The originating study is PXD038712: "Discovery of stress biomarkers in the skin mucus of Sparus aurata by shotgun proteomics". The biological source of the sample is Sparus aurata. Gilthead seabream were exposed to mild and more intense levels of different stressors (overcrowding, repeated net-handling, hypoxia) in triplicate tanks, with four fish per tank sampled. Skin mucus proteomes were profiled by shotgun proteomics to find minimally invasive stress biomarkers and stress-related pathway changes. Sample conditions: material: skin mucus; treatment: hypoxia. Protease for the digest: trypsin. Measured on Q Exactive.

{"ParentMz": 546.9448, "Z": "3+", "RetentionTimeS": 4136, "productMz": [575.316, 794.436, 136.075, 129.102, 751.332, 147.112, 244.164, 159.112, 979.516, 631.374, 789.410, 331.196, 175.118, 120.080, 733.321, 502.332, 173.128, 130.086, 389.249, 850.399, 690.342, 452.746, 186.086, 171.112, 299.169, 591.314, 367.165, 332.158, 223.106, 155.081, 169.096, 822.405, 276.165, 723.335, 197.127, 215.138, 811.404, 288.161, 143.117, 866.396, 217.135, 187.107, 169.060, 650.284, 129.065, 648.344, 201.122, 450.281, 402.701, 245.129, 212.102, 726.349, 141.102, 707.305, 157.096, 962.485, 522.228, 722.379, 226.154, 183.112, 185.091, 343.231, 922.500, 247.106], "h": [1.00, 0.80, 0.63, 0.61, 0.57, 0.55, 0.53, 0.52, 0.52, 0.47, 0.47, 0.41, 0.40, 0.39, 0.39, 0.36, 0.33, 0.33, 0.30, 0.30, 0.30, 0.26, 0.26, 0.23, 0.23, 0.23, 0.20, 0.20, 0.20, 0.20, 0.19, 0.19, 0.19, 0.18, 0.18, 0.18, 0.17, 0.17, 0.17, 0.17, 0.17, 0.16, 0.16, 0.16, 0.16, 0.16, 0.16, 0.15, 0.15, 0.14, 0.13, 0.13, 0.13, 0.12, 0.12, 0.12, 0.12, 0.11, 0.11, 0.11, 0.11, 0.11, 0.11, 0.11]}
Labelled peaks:
ion	m/z
immonium F	120.080
y(1)-H2O	129.102
y(1)-NH3	130.086
immonium Y	136.075
y(1)	147.112
y(3)-H2O^2	157.096
a(2)	223.106
y(2)-H2O	226.154
y(2)	244.164
y(5)^2	288.161
y(3)	331.196
int(PFS)	332.158
b(6)-H2O^2	367.165
b(4)	522.228
y(5)	575.316
b(5)	650.284
y(6)	690.342
a(6)	723.335
b(6)-H2O	733.321
b(6)	751.332
y(7)	789.410
a(7)	822.405
b(7)	850.399
Putative peptide: SYRDQTVVDPFSPK
Confidence: near certain, 99%
Modifications: none; Mass error: +4.7 ppm; Share of listed intensity explained: 47%; Bond coverage: 9 of 13; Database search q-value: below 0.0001; Protein match: Structural maintenance of chromosomes protein (SMC3, A0A671VZ42); Residues: 13-26; Species: Sparus aurata; Neutral mass: 1637.813 Da
Probable second peptide in the scan: LGQYEILTR/2 at m/z 546.81, with b(2) 171.112, y(1) 175.118, y(2) 276.165, b(3) 299.169, y(3) 389.249, y(4) 502.332, y(5) 631.374, y(6) 794.436, y(7) 922.500, y(8) 979.516